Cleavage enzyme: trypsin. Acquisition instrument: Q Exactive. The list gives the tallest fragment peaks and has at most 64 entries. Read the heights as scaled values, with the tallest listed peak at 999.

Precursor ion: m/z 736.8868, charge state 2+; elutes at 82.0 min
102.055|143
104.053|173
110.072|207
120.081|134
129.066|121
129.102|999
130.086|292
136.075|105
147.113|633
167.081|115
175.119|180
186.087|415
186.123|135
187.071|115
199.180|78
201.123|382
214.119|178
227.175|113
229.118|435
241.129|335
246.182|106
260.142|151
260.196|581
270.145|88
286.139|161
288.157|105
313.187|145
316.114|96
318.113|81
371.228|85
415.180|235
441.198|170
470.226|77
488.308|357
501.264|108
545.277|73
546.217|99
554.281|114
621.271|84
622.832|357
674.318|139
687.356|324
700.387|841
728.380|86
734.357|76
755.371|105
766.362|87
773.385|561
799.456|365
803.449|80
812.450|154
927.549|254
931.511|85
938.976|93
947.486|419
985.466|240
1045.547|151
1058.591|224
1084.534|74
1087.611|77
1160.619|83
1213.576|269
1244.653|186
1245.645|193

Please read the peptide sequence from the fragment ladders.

The 2+ precursor at m/z 736.8868 corresponds to a neutral mass of 1471.759 Da.

Beginning at water plus a proton (19.018), read the y ions from the C-terminus:
y1 147.113: +128.095 = K
y2 260.196: +113.083 = L/I
y4 488.308: +228.112 = a gap consistent with D + L/I, or E + V, or M + P
y6 700.387: +212.079 = a gap consistent with D + P
y7 799.456: +99.069 = V
y8 927.549: +128.093 = K
y9 1058.591: +131.042 = M
y? 1244.653: +186.062 = a gap consistent with W, or A + D, or E + G
MH+ minus the last y ion: 228.11 = a gap consistent with D + L/I, or E + V

b ions, from the N-terminus, starting at a proton (1.007):
b2 229.118: +228.111 = a gap consistent with D + L/I, or E + V, or M + P
b3 286.139: +57.021 = G
b4 415.180: +129.041 = E
b5 546.217: +131.037 = M
b6 674.318: +128.101 = K
b7 773.385: +99.067 = V
b9 985.466: +212.081 = a gap consistent with D + P
b10 1084.534: +99.068 = V
b11 1213.576: +129.042 = E
From the final b ion to the full peptide (MH+, water subtracted): 241.18 = a gap consistent with K + L/I

Result: [228.111 Da]GEMKV[212.081 Da]VELK, incomplete where a mass is shown. Leu and Ile weigh the same, so both are written L.

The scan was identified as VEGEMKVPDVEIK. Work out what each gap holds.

Gap 228.111 -> VE (228.111)
Gap 212.081 -> PD (212.080)
Its calculated mass is 1471.759 Da, and the precursor gives 1471.759.

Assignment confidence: confident, 99%
Matched peaks: immonium E (102.055), immonium M (104.053), y1-H2O (129.102), y1-NH3 (130.086), y1 (147.113), int EG (187.071), a2 (201.123), b2 (229.118), int MK (260.142), y2 (260.196), b3 (286.139), int EGE (316.114), int GEM (318.113), y3-H2O (371.228), b4 (415.180), int PDVE (441.198), y4 (488.308), b5 (546.217), int PDVEI (554.281), y11++ (622.832), b6 (674.318), y12++ (687.356), y6 (700.387), p-NH3++ (728.380), b7-H2O (755.371), b7 (773.385), y7 (799.456), y8 (927.549), b9 (985.466), y9 (1058.591), b10 (1084.534), b11 (1213.576), y11 (1244.653)
Probably mixed in: GAGM[+15.9949]PGQHGQITQQELDTVVK/3 at m/z 737.37, with b2 (129.066), b3 (186.087), y2 (246.182), y7 (803.449), y8 (931.511), y10 (1160.619)